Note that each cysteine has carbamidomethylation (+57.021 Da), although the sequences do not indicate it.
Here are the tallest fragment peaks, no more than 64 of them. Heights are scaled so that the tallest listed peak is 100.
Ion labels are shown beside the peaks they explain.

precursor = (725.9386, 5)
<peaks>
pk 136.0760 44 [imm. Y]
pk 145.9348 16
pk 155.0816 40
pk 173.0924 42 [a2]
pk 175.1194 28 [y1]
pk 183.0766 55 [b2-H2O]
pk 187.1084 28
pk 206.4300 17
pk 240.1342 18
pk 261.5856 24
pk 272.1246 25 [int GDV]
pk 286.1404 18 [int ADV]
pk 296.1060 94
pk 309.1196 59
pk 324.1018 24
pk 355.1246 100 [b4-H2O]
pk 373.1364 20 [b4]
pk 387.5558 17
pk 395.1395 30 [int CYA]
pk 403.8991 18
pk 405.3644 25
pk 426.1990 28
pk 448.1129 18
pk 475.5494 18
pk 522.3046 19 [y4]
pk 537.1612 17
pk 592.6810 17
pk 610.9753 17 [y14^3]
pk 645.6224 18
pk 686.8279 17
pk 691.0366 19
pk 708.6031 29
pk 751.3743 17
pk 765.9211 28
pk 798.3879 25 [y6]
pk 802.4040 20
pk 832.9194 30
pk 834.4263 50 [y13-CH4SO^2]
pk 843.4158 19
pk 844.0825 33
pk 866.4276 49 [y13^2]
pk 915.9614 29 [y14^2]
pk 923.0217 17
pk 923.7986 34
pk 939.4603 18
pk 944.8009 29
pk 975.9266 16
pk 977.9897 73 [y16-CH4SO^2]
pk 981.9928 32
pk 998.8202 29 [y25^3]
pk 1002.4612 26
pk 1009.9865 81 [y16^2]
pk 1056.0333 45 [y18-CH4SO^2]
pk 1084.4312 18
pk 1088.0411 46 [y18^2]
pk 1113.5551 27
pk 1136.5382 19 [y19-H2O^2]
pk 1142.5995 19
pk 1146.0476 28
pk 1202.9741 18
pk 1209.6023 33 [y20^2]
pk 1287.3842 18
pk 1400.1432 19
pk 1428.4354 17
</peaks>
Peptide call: EAGDVCYADVQKDGVGMVEYLRKEDM(ox)EYALR (probable)
Mods: oxidation on M26 | Chemical formula: C154H241N41O54S3 | Calculated mass: 3624.6535 Da | Mass error: +0.9 ppm | Matched intensity: 46% | Source protein: Serine/arginine-rich splicing factor 9 (SRSF9, Q13242) | Species: Homo sapiens | Observed mass: 3624.657 Da

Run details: The sample comes from Homo sapiens. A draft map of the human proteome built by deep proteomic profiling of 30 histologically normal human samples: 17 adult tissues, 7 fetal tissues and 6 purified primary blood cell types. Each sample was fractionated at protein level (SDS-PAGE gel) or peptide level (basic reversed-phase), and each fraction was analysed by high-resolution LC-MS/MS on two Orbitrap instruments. Sample details: clinical group: histologically normal; time: fetal; material: ovary; extract: basic reversed-phase peptide fractionation; method: basic reversed-phase fractionation, LTQ Orbitrap Elite; fraction: 09. Enzyme used for proteolysis: trypsin. The fragments were produced by HCD.